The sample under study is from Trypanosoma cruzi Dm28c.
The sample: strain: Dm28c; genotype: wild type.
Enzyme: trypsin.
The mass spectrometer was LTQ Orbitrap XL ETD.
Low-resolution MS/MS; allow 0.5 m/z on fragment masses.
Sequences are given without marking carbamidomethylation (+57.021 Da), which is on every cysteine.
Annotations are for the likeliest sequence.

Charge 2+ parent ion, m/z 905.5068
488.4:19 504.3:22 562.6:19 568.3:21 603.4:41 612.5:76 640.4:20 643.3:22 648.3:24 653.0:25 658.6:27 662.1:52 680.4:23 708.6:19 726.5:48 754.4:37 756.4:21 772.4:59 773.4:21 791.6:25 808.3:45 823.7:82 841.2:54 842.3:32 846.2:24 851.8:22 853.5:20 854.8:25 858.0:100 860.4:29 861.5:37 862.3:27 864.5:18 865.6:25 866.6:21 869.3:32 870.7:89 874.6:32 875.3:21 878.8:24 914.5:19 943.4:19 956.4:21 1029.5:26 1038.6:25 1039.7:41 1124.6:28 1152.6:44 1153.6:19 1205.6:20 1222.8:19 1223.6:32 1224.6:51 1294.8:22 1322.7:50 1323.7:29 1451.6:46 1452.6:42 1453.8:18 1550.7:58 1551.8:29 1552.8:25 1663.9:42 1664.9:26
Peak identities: 612.5 [b_12 2+] | 640.4 [y_6-H2O] | 726.5 [b_14 2+] | 754.4 [b_7-H2O] | 772.4 [b_7] | 773.4 [b_7 isotope] | 791.6 [y_15 2+] | 841.2 [y_16 2+] | 869.3 [b_8] | 956.4 [b_9] | 1038.6 [y_10] | 1124.6 [a_11] | 1152.6 [b_11] | 1153.6 [b_11 isotope] | 1205.6 [b_12-H2O] | 1223.6 [b_12] | 1322.7 [b_13] | 1323.7 [b_13 isotope] | 1451.6 [b_14] | 1452.6 [b_14 isotope] | 1550.7 [b_15] | 1551.8 [b_15 isotope] | 1663.9 [b_16] | 1664.9 [b_16 isotope]
Sequences that fit:
  EVTSQARPSPVAVEVLK [confident]
Formula: C79H136N22O26
Precursor error: -0.3 ppm
Share of listed intensity explained: 41%
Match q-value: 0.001
Organism: Trypanosoma cruzi
Precursor neutral mass: 1808.999 Da
Order taken from the database: T3-R7, P10-V11